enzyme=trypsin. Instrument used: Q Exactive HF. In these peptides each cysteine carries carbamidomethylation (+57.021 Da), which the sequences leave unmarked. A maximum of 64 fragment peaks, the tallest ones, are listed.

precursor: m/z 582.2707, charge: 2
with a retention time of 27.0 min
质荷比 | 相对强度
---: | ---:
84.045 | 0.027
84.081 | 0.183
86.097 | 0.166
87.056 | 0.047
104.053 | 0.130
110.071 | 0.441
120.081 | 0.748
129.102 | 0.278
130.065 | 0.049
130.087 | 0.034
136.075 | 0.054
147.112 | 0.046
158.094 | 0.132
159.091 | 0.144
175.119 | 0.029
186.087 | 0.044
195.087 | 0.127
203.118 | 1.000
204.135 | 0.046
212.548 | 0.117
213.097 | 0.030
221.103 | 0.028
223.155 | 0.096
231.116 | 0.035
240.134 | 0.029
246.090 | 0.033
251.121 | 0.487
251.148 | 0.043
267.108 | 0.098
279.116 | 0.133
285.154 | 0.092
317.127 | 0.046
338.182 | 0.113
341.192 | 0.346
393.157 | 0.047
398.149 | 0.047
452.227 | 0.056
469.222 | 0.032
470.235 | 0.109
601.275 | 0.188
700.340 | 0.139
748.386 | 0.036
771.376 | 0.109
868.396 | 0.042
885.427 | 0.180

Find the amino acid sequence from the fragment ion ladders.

A neutral mass of 1162.527 Da follows from the precursor at m/z 582.2707 with charge 2+.

Beginning at water plus a proton (19.018), read the y ions from the C-terminus:
y1 147.112: +128.094 = K
y2 204.135: +57.023 = G
y3 341.192: +137.057 = H
y4 470.235: +129.043 = E
y5 601.275: +131.040 = M
y6 700.340: +99.065 = V
y7 771.376: +71.036 = A
y8 885.427: +114.051 = N
Remainder from the last y ion to MH+: 278.11 = possibly D + Y, or F + M (order not shown)

The b series is read from the N-terminus and starts from a proton (1.007):
b2 279.116: +278.109 = possibly D + Y, or F + M (order not shown)
b3 393.157: +114.041 = N

So far the sequence reads <278.109>NAVMEHGK, with masses in place of the unread parts.

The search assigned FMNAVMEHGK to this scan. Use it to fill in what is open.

- FM: calculated 278.109, observed 278.109
The whole peptide comes to 1162.526 Da, against 1162.527 measured.

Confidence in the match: 99%
What each peak is:
- 120.081: imm. F
- 251.121: a2
- 110.071: imm. H
- 341.192: y3
- 129.102: y1-18
- 601.275: y5
- 84.081: imm. K-17
- 885.427: y8
- 700.340: y6
- 279.116: b2
- 104.053: imm. M
- 195.087: int HG
- 470.235: y4
- 771.376: y7
- 267.108: int EH
- 285.154: int NAV
- 452.227: y4-18
- 393.157: b3
- 398.149: int MEH
- 87.056: imm. N
- 204.135: y2
- 317.127: int MNA
- 147.112: y1
- 186.087: int NA
- 868.396: y8-17
- 231.116: int VM
- 130.087: y1-17
- 246.090: int MN
- 84.045: imm. E-18